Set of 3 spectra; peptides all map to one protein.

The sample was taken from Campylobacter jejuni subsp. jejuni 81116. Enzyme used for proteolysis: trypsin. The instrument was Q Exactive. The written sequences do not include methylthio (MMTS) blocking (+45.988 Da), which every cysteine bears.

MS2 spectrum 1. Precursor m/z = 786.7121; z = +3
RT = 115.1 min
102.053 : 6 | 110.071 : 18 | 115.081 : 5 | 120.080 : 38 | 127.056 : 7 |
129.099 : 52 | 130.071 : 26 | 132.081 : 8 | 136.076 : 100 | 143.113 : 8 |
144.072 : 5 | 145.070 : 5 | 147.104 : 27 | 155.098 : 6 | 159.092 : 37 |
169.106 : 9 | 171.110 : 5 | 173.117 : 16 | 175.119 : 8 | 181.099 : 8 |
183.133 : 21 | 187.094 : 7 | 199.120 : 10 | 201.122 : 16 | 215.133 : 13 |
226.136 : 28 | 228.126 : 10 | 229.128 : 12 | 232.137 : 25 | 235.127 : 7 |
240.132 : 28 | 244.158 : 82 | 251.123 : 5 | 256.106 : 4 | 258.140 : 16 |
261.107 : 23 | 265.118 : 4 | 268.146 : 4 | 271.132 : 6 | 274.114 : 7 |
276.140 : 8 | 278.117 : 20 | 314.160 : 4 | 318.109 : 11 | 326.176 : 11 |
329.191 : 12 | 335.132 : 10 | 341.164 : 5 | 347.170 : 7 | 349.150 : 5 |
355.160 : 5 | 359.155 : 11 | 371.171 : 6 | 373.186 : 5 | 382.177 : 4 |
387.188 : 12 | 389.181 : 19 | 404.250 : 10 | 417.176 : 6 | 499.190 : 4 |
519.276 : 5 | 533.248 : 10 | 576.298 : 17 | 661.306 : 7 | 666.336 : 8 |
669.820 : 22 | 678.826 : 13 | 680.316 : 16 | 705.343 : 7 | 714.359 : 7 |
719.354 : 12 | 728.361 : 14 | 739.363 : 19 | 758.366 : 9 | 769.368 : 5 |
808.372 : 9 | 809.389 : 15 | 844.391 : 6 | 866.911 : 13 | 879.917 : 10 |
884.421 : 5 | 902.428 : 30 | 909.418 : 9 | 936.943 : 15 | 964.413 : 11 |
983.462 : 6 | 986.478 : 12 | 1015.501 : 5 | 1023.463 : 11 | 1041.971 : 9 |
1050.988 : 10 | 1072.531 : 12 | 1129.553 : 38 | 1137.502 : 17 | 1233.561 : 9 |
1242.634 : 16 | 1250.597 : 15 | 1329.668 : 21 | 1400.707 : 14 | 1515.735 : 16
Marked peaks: y3+ at 404.25; y4+ at 519.28; y5+ at 576.30; y6+ at 739.36; y7+ at 902.43; y8+ at 1015.50; y9+ at 1072.53; y10+ at 1129.55; y11+ at 1242.63; y12+ at 1329.67; y13+ at 1400.71; y14+ at 1515.74; y14++ at 758.37; y16++ at 879.92; y17++ at 936.94; y18++ at 986.48; y19++ at 1050.99; b4+ at 387.19; y7-H2O+ at 884.42; b3-H2O+ at 240.13; Y immonium at 136.08; W immonium at 159.09
Best hit: GSIEVNGWDASLGGLYYGDKEK [99%]

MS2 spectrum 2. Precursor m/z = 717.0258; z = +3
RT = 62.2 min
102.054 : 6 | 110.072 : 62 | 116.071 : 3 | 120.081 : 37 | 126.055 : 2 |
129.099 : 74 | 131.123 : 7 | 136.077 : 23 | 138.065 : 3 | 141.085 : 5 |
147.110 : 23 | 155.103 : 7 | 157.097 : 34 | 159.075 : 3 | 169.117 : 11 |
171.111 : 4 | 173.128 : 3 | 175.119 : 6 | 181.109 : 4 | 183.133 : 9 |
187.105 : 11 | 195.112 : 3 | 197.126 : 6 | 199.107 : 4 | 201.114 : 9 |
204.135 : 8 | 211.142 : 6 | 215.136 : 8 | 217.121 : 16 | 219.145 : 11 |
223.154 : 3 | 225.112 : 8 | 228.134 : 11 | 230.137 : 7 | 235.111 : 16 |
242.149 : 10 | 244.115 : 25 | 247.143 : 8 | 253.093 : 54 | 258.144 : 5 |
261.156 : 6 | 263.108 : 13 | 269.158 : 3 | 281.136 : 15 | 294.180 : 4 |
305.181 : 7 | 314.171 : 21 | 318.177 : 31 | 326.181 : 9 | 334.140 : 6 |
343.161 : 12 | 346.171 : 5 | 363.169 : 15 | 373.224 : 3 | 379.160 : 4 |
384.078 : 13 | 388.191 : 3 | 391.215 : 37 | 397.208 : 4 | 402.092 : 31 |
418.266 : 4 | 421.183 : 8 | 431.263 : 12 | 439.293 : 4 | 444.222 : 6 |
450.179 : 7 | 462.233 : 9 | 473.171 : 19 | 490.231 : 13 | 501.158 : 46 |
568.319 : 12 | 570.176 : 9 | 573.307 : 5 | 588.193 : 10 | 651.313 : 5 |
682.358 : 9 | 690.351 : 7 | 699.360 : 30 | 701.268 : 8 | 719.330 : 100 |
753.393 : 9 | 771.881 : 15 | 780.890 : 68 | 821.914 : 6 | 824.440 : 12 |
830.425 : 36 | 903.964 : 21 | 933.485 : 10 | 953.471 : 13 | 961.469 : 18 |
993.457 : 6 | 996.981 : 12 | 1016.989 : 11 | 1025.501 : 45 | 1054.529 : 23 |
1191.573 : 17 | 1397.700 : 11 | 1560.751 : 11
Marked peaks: y1+ at 147.11; y2+ at 204.14; y3+ at 261.16; y4+ at 318.18; y5+ at 431.26; y6+ at 568.32; y7+ at 682.36; y8+ at 753.39; y9+ at 824.44; y10+ at 953.47; y11+ at 1054.53; y15+ at 1397.70; y15++ at 699.36; y16+ at 1560.75; y16++ at 780.89; y17++ at 830.43; y18++ at 903.96; y19++ at 961.47; y20++ at 996.98; y21++ at 1025.50; b2+ at 157.10; b3+ at 228.13; b4+ at 343.16; b5+ at 490.23; y2-NH3+ at 187.11; y15-H2O++ at 690.35; y16-H2O++ at 771.88; y17-NH3++ at 821.91; y21-NH3++ at 1016.99; b21-NH3++ at 993.46; a5+ at 462.23; GT internal at 159.08; LG internal at 171.11; FV internal at 247.14; ADF internal at 334.14; YGGT internal at 379.16; E immonium at 102.05; H immonium at 110.07; F immonium at 120.08; Y immonium at 136.08
Best hit: VGADFVYGGTKTEAANHLGGGK [99%]
Likely also present: IQEEGTEVELTGK [z=2] - b2+ at 242.15; y3+ at 305.18; y4+ at 418.27; y9+ at 933.49; y11+ at 1191.57

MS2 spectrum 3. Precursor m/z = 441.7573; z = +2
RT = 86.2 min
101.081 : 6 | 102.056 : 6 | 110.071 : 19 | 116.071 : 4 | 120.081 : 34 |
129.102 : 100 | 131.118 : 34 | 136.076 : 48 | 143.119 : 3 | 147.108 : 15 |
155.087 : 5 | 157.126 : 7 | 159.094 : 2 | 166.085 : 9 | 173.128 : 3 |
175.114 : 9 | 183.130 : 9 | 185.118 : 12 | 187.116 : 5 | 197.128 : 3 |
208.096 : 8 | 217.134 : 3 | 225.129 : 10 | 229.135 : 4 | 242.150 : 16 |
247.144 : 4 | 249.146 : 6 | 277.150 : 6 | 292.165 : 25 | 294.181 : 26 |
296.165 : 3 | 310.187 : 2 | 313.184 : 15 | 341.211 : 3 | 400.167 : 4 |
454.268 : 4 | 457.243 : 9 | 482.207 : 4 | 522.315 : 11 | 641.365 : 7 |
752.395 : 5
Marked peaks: y1+ at 166.09; y2+ at 294.18; y3+ at 457.24; y5+ at 641.37; b2+ at 242.15; b3+ at 313.18; y2-NH3+ at 277.15; y6-NH3+ at 752.40; F immonium at 120.08; Y immonium at 136.08
Best hit: LQALYKF [95%]

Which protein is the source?
Major outer membrane protein (porA, P80672).

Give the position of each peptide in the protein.
GSIEVNGWDASLGGLYYGDKEK (279-300), VGADFVYGGTKTEAANHLGGGK (353-374), LQALYKF (418-424).

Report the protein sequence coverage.
The covered part amounts to 51 of 424 residues (12%).